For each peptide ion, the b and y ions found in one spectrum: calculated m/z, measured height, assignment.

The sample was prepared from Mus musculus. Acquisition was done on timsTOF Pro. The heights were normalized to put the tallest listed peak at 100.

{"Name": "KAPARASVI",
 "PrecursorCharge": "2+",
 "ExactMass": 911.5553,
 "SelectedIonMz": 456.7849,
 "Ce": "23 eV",
 "mz_array": [713.430,595.367,784.468,781.468,616.378,524.330,682.399],
 "intensity_array": [100,37,37,27,25,18,17],
 "ion": ["y7","b6","y8","b8","y6","b5","b7"]}

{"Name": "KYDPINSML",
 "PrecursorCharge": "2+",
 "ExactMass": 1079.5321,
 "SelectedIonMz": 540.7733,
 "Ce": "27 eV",
 "mz_array": [818.404,949.445,464.217,350.174,617.329,731.372,407.193,504.245,674.354,789.381],
 "intensity_array": [100,46,32,28,26,25,23,17,13,4],
 "ion": ["b7","b8","y4","y3","b5","b6","b3","b4","y6","y7"]}

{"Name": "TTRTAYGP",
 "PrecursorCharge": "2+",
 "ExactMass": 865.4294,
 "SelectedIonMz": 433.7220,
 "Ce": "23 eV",
 "mz_array": [694.352,531.289,751.373,359.204,664.341,765.389,460.251],
 "intensity_array": [100,81,74,59,48,42,35],
 "ion": ["b6","b5","b7","b3","y6","y7","b4"]}

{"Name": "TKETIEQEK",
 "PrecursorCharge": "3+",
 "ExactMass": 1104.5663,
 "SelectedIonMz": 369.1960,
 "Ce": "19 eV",
 "mz_array": [460.240,502.767,747.388,533.257,573.324,404.214,359.193,646.341],
 "intensity_array": [100,77,56,54,52,50,28,22],
 "ion": ["b4","y8²⁺","y6","y4","b5","y3","b3","y5"]}

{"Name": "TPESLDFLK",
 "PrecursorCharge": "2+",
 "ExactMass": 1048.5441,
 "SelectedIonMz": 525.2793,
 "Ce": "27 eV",
 "mz_array": [948.504,407.265,528.266,790.362,722.408,522.292,643.293,903.446,635.376,851.451],
 "intensity_array": [100,94,84,81,72,59,57,56,42,39],
 "ion": ["y8","y3","b5","b7","y6","y4","b6","b8","y5","y7"]}

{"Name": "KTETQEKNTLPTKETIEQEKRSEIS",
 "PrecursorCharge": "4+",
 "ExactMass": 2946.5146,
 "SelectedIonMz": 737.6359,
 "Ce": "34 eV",
 "mz_array": [788.912,587.309,887.963,976.506,724.865,845.436,588.299,530.767,1052.050,717.341,591.310,959.479,750.407,944.505],
 "intensity_array": [100,95,78,71,68,68,65,64,58,53,50,50,47,19],
 "ion": ["y13²⁺","b10²⁺","y15²⁺","y8","y12²⁺","b7","b5","b9²⁺","y18²⁺","b6","y5","b8","b13²⁺","y16²⁺"]}

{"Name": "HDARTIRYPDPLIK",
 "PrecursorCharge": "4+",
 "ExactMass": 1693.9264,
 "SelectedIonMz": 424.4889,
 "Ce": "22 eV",
 "mz_array": [613.307,425.736,718.376,661.834,470.334,608.358,682.413,557.835,585.361,581.279,373.281],
 "intensity_array": [100,85,74,63,62,59,54,53,39,38,37],
 "ion": ["b10²⁺","b7²⁺","b12²⁺","b11²⁺","y4","y10²⁺","y6","y9²⁺","y5","b5","y3"]}

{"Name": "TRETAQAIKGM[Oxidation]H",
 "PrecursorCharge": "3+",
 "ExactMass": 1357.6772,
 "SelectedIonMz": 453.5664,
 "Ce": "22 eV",
 "mz_array": [488.229,336.679,559.283,601.313,344.175,871.463,602.311,672.350,528.793,488.246,500.283,687.342,758.379,871.445,360.134,999.558],
 "intensity_array": [100,74,71,61,60,55,52,51,43,41,38,31,28,27,24,6],
 "ion": ["y4","y6²⁺","b5","y5","b6²⁺","b8","b11²⁺","y6","b10²⁺","b4","b9²⁺","b6","b7","y8","y3","b9"]}

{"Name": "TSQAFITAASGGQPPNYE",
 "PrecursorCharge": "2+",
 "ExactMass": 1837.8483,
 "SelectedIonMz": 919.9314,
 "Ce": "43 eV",
 "mz_array": [619.272,648.335,388.183,317.146,804.352,522.219,749.383,861.374,535.251,891.457,820.420,948.406,1035.510,978.489,1019.443],
 "intensity_array": [100,43,33,28,28,27,27,26,25,24,21,19,17,6,5],
 "ion": ["y5","b6","b4","b3","y7","y4","b7","y8","b5","b9","b8","y9","b11","b10","y10"]}

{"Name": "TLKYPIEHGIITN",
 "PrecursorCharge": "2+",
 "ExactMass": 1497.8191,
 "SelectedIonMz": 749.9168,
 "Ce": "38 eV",
 "mz_array": [506.297,783.400,993.536,654.357,343.234,716.434,603.350,845.477,896.484],
 "intensity_array": [100,74,74,72,53,52,46,20,20],
 "ion": ["b4","y7","y9","y6","b3","b6","b5","b7","y8"]}

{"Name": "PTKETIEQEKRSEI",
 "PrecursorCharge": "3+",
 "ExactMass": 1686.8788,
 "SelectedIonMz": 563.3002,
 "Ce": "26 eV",
 "mz_array": [714.378,632.373,557.293,795.920,509.762,670.862,528.764,745.396,592.812,681.349,566.304,616.828,445.241,316.690,464.243,927.478,504.278,456.245,799.420,761.415,889.474,1018.516],
 "intensity_array": [100,93,90,89,87,82,74,72,68,68,66,66,61,56,54,45,43,41,41,40,36,21],
 "ion": ["b12²⁺","y5","b5","y13²⁺","y8²⁺","b11²⁺","b9²⁺","y12²⁺","b10²⁺","y11²⁺","y9²⁺","y10²⁺","y7²⁺","y5²⁺","b8²⁺","b8","y4","b4","b7","y6","y7","y8"]}